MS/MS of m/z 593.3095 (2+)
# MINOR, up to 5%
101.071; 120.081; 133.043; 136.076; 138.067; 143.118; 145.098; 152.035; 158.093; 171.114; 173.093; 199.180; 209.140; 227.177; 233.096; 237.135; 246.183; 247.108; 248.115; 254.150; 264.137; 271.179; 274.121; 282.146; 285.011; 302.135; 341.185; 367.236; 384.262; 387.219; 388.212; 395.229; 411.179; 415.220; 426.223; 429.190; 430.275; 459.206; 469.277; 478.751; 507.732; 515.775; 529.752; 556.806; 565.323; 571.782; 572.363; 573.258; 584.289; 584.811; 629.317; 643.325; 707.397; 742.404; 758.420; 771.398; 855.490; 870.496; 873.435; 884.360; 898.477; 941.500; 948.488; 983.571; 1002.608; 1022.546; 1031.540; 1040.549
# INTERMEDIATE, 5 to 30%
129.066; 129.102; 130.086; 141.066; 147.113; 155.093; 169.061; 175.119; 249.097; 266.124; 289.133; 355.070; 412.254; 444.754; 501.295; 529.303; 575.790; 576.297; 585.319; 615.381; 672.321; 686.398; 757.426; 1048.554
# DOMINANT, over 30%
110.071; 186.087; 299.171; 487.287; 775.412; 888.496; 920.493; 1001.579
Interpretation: HQYANAAAAIR
ID confidence: 0.99
Chemical formula: C51H80N18O15
Calculated mass: 1184.6051 Da
Backbone bonds with an ion: 6 of 10
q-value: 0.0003
Neutral mass: 1184.604 Da
Fragment assignments: 175.119 = y(1), 430.275 = y(4), 686.398 = y(7), 757.426 = y(8), 920.493 = y(9), 1048.554 = y(10), 266.124 = b(2), 429.190 = b(3), 158.093 = y(1)-NH3, 271.179 = y(2)-NH3, 1031.540 = y(10)-NH3, 248.115 = b(2)-H2O, 249.097 = b(2)-NH3, 411.179 = b(3)-H2O, 101.071 = Q immonium, 110.071 = H immonium, 136.076 = Y immonium
Probably mixed in: VSDIVVM(+15.99)GHGR (2+), giving 302.135 = b(3), 415.220 = b(4), 426.223 = y(4), 573.258 = y(5), 672.321 = y(6), 771.398 = y(7)

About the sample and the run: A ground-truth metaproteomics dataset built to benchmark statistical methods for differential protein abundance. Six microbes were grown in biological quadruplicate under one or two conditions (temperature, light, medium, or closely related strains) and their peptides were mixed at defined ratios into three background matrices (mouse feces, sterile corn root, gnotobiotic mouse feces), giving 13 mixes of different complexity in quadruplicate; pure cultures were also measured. Proteins were cut into peptides with trypsin. Note that the data were acquired on Orbitrap Exploris 480 with HCD fragmentation.